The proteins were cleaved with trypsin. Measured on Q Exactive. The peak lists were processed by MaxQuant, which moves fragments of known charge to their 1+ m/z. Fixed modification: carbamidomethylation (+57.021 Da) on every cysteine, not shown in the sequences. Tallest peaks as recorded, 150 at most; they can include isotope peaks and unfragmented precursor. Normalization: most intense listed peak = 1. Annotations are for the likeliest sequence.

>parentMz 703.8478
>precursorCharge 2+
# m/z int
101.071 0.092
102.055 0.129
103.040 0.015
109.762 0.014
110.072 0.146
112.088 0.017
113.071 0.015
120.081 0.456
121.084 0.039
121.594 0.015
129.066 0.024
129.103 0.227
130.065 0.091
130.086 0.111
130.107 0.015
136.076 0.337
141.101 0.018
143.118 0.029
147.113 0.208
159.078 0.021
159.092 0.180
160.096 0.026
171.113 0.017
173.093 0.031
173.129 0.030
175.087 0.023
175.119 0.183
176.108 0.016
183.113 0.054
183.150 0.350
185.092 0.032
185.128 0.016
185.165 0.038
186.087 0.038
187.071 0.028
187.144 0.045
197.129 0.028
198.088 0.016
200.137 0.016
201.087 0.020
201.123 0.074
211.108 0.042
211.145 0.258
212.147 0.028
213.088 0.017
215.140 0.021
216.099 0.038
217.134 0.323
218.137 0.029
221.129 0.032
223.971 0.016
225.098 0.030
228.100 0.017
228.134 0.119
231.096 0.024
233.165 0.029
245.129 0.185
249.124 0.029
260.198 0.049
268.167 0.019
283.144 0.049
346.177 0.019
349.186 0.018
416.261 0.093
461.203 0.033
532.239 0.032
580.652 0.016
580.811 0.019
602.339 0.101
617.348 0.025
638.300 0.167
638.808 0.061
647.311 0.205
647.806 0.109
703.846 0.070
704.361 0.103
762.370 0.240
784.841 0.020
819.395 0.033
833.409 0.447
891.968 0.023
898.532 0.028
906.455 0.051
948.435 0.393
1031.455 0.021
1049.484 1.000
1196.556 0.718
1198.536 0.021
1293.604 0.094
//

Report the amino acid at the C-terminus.
R (arginine).

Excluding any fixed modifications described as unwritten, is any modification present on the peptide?
No.

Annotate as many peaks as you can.
175.119 y1 | 416.261 y4 | 602.339 y5 | 762.370 y6 | 833.409 y7 | 948.435 y8 | 1049.484 y9 | 1196.556 y10 | 1293.604 y11 | 647.311 y11++ | 211.145 b2 | 638.300 y11-H2O++ | 183.150 a2 | 703.846 parent++ | 143.118 internal GL-CO | 159.078 internal DA-CO | 171.113 internal GL | 185.128 internal LA | 187.071 internal DA | 217.134 internal PF-CO | 221.129 internal FT-CO | 245.129 internal PF | 249.124 internal FT | 346.177 internal PFT | 461.203 internal PFTD | 532.239 internal PFTDA | 112.088 imm(R-NH3) | 120.081 imm(F) | 159.092 imm(W) | 121.084 imm(F) isotope | 160.096 imm(W) isotope | 212.147 b2 isotope | 218.137 internal PF-CO isotope

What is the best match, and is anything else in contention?
- LPFTDACWGLAR (confidence 99%)

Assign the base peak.
Peak m/z 1049.484 -> y9: the last 9 residues (TDACWGLAR), charge 1+.